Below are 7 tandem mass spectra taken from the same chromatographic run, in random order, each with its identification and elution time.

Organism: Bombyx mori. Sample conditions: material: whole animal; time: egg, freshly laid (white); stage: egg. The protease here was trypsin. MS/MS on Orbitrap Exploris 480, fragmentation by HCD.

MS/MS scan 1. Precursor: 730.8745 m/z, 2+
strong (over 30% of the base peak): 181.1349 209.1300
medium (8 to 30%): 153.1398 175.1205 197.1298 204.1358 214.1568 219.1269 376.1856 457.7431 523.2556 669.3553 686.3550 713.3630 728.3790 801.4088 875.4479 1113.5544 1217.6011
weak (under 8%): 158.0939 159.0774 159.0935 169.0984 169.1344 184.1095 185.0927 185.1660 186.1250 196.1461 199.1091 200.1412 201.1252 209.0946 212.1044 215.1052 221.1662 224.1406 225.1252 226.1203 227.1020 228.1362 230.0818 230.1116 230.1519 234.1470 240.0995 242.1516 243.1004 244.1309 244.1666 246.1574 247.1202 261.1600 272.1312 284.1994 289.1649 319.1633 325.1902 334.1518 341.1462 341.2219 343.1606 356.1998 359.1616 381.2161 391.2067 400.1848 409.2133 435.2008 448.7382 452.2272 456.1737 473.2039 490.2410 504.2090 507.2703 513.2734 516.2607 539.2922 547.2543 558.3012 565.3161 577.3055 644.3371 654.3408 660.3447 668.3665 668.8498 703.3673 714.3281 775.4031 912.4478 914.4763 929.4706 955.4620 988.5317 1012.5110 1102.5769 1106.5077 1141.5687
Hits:
* DKDNLFYIYNR - 90%
Peak assignments: {"175.12": "y_1", "289.16": "y_2", "452.23": "y_3", "565.32": "y_4", "728.38": "y_5", "875.45": "y_6", "988.53": "y_7", "1102.58": "y_8", "1217.60": "y_9", "244.13": "b_2", "359.16": "b_3", "473.20": "b_4", "158.09": "y_1-NH3", "435.20": "y_3-NH3", "226.12": "b_2-H2O", "227.10": "b_2-NH3", "341.15": "b_3-H2O", "456.17": "b_4-NH3"}
RT: 83.2 min

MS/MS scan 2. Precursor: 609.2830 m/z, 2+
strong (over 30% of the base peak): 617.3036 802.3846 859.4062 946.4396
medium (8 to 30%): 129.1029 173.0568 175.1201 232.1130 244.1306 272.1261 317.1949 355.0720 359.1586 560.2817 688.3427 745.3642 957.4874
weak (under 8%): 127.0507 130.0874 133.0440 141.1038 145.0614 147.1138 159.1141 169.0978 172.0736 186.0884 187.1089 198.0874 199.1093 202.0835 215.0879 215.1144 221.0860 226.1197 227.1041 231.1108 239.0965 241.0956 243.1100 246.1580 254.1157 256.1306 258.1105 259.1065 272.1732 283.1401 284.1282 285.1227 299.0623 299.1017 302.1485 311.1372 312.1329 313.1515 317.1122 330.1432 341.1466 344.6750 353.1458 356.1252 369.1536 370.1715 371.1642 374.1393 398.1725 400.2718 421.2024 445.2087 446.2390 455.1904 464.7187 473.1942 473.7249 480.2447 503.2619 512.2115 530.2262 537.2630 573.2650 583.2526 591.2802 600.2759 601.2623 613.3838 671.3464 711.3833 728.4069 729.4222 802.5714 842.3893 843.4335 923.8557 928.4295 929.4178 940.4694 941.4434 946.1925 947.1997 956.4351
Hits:
* N(+0.98)GVSGGGAGGGEAAR - 99%
Peak assignments: {"175.12": "y_1", "246.16": "y_2", "317.19": "y_3", "446.24": "y_4", "503.26": "y_5", "560.28": "y_6", "617.30": "y_7", "688.34": "y_8", "344.68": "y_8 2+", "745.36": "y_9", "802.38": "y_10", "859.41": "y_11", "946.44": "y_12", "473.72": "y_12 2+", "173.06": "b_2", "272.13": "b_3", "359.16": "b_4", "530.23": "b_7", "601.26": "b_8", "842.39": "y_11-NH3", "421.20": "y_11-H2O 2+", "928.43": "y_12-H2O", "929.42": "y_12-NH3", "464.72": "y_12-H2O 2+", "254.12": "b_3-H2O", "341.15": "b_4-H2O", "398.17": "b_5-H2O", "455.19": "b_6-H2O", "512.21": "b_7-H2O", "583.25": "b_8-H2O", "145.06": "a_2", "244.13": "a_3", "573.27": "a_8", "600.28": "p-H2O 2+", "159.11": "internal VS-CO", "169.10": "internal VS-H2O", "172.07": "internal GGG", "186.09": "internal GGA", "187.11": "internal VS", "202.08": "internal SGG", "243.11": "internal GGGA", "258.11": "internal GEA", "259.11": "internal SGGG"}
RT: 20.7 min

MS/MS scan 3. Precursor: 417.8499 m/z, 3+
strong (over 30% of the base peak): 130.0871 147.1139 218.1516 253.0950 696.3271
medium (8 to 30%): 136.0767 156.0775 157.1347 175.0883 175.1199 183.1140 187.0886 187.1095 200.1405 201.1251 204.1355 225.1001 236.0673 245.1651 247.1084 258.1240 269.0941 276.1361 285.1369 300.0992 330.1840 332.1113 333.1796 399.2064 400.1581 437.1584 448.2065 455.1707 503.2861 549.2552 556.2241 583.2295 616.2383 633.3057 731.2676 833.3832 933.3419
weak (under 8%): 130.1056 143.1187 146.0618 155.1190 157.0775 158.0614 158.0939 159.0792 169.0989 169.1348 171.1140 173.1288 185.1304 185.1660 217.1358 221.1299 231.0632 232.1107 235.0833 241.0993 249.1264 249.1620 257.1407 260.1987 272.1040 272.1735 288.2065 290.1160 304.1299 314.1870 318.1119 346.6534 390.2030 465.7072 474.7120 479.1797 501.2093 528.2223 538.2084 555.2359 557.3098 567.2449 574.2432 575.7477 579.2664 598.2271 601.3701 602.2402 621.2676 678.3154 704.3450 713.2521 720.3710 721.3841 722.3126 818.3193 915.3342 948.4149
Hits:
* TW(+15.99)DHFTDDAK - 90%
Peak assignments: {"147.11": "y_1", "218.15": "y_2", "333.18": "y_3", "448.21": "y_4", "549.26": "y_5", "696.33": "y_6", "833.38": "y_7", "948.41": "y_8", "474.71": "y_8 2+", "575.75": "y_9 2+", "304.13": "b_2", "556.22": "b_4", "130.09": "y_1-NH3", "200.14": "y_2-H2O", "201.13": "y_2-NH3", "678.32": "y_6-H2O", "465.71": "y_8-H2O 2+", "538.21": "b_4-H2O", "276.14": "a_2", "528.22": "a_4", "332.11": "internal TDD", "455.17": "internal W(+15.99)DH", "479.18": "internal FTDD", "501.21": "internal DHFT", "602.24": "internal W(+15.99)DHF"}
RT: 44.8 min

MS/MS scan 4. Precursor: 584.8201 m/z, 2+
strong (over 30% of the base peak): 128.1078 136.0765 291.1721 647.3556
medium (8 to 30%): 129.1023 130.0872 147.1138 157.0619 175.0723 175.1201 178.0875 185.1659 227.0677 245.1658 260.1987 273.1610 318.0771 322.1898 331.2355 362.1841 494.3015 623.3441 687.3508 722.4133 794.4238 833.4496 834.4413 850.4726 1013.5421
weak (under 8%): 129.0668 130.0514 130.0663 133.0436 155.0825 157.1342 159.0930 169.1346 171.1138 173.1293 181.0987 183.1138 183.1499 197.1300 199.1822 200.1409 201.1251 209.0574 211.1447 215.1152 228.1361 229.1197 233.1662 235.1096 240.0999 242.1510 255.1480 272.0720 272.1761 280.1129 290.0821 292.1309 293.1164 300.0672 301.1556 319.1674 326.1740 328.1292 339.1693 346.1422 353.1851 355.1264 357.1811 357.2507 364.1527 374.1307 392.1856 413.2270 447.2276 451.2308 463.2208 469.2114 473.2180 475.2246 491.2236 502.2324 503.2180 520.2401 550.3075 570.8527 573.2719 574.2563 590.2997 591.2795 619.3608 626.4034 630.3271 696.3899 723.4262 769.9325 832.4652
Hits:
* (+42.01)-LYQVEYALK - 85%
* anything else - 15%
Peak assignments: {"147.11": "y_1", "260.20": "y_2", "331.24": "y_3", "494.30": "y_4", "623.34": "y_5", "722.41": "y_6", "850.47": "y_7", "1013.54": "y_8", "319.17": "b_2", "447.23": "b_3", "129.10": "y_1-H2O", "130.09": "y_1-NH3", "832.47": "y_7-H2O", "833.45": "y_7-NH3", "301.16": "b_2-H2O", "128.11": "a_1", "291.17": "a_2", "339.17": "internal QVE-H2O", "346.14": "internal EYA-H2O", "357.18": "internal QVE", "364.15": "internal EYA", "392.19": "internal VEY", "463.22": "internal VEYA", "520.24": "internal YQVE", "136.08": "imm Y"}
RT: 96.1 min

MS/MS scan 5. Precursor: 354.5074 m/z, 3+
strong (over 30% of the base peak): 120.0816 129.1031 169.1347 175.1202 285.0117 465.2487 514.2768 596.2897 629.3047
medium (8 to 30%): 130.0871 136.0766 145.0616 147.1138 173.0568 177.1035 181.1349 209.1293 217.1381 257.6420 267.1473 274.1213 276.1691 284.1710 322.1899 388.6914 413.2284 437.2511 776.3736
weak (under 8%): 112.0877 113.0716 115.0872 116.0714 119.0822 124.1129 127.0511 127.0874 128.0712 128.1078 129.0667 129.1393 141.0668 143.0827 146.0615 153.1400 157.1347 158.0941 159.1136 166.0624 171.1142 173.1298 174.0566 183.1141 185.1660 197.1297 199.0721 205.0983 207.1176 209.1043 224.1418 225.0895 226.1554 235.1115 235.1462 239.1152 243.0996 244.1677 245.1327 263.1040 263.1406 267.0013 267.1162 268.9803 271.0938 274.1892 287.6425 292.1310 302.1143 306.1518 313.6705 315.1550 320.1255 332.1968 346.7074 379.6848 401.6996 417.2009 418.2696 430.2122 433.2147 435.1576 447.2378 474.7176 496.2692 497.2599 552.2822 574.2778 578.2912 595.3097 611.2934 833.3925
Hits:
* IN(+0.98)GFDTHTR - 99%
Peak assignments: {"175.12": "y_1", "276.17": "y_2", "413.23": "y_3", "207.12": "y_3 2+", "514.28": "y_4", "257.64": "y_4 2+", "629.30": "y_5", "315.16": "y_5 2+", "776.37": "y_6", "388.69": "y_6 2+", "833.39": "y_7", "417.20": "y_7 2+", "474.72": "y_8 2+", "433.21": "b_4", "158.09": "y_1-NH3", "496.27": "y_4-H2O", "611.29": "y_5-H2O", "306.15": "y_5-H2O 2+", "379.68": "y_6-H2O 2+", "320.13": "internal N(+0.98)GF", "435.16": "internal N(+0.98)GFD", "112.09": "imm R-NH3", "120.08": "imm F"}
RT: 39.6 min

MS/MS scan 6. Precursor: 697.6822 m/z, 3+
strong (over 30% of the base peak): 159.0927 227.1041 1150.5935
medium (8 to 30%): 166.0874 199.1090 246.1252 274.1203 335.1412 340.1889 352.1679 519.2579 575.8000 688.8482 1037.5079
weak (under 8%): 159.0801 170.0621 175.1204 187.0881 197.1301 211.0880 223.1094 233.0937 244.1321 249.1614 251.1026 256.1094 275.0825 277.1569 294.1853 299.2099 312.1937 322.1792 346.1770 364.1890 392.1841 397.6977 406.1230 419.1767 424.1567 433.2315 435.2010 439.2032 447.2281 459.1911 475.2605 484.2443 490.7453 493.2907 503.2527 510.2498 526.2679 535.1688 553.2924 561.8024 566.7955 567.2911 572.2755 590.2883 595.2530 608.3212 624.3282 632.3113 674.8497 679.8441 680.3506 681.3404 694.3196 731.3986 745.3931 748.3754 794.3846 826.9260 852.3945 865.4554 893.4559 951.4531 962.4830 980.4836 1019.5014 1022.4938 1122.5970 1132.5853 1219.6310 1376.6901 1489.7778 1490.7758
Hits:
* KAVGHDGEVSGLPEIYSWF - 99%
Peak assignments: {"166.09": "y_1", "352.17": "y_2", "439.20": "y_3", "299.21": "b_3", "493.29": "b_5", "608.32": "b_6", "794.38": "b_8", "397.70": "b_8 2+", "893.46": "b_9", "447.23": "b_9 2+", "980.48": "b_10", "490.75": "b_10 2+", "1037.51": "b_11", "519.26": "b_11 2+", "1150.59": "b_12", "575.80": "b_12 2+", "624.33": "b_13 2+", "1376.69": "b_14", "688.85": "b_14 2+", "1489.78": "b_15", "745.39": "b_15 2+", "826.93": "b_16 2+", "962.48": "b_10-H2O", "1019.50": "b_11-H2O", "510.25": "b_11-H2O 2+", "1132.59": "b_12-H2O", "566.80": "b_12-H2O 2+", "567.29": "b_12-NH3 2+", "679.84": "b_14-H2O 2+", "865.46": "a_9", "1122.60": "a_12", "199.11": "internal PE-CO", "223.11": "internal YS-CO", "227.10": "internal PE", "233.09": "internal YS-H2O", "244.13": "internal VSG", "246.13": "internal SW-CO", "249.16": "internal IY-CO", "251.10": "internal YS", "256.11": "internal SW-H2O", "274.12": "internal SW", "277.16": "internal IY", "322.18": "internal LPE-H2O", "340.19": "internal LPE", "346.18": "internal IYS-H2O", "364.19": "internal IYS", "503.25": "internal PEIY", "590.29": "internal PEIYS", "159.09": "imm W", "680.35": "b_14-H2O 2+ isotope", "1490.78": "b_15 isotope"}
RT: 112.4 min

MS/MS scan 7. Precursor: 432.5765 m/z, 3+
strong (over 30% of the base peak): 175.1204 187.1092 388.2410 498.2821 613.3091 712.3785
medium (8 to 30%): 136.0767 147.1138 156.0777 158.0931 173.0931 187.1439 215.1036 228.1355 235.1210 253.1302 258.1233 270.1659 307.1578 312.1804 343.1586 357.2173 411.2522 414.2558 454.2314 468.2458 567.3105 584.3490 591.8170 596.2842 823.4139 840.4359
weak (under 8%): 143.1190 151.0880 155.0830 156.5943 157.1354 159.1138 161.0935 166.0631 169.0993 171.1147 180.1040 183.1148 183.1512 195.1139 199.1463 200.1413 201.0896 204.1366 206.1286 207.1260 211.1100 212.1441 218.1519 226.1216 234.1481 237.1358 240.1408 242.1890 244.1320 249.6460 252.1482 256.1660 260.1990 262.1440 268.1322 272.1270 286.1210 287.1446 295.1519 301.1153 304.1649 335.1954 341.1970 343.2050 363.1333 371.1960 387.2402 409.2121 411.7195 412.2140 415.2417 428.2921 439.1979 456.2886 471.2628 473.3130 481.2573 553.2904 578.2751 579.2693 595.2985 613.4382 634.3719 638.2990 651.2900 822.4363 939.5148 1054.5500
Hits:
* IKDVQVN(+0.98)SVHR - 99%
Peak assignments: {"175.12": "y_1", "312.18": "y_2", "156.59": "y_2 2+", "411.25": "y_3", "206.13": "y_3 2+", "498.28": "y_4", "249.65": "y_4 2+", "613.31": "y_5", "307.16": "y_5 2+", "712.38": "y_6", "840.44": "y_7", "939.51": "y_8", "1054.55": "y_9", "591.82": "y_10 2+", "242.19": "b_2", "357.22": "b_3", "456.29": "b_4", "584.35": "b_5", "158.09": "y_1-NH3", "295.15": "y_2-NH3", "481.26": "y_4-NH3", "595.30": "y_5-H2O", "596.28": "y_5-NH3", "822.44": "y_7-H2O", "823.41": "y_7-NH3", "411.72": "y_7-H2O 2+", "412.21": "y_7-NH3 2+", "567.31": "b_5-NH3", "428.29": "a_4", "159.11": "internal SV-CO", "169.10": "internal SV-H2O", "187.11": "internal SV", "200.14": "internal VQ-CO", "215.10": "internal DV", "228.14": "internal VQ", "237.14": "internal VH", "244.13": "internal KD", "439.20": "internal N(+0.98)SVH", "471.26": "internal KDVQ"}
RT: 32.3 min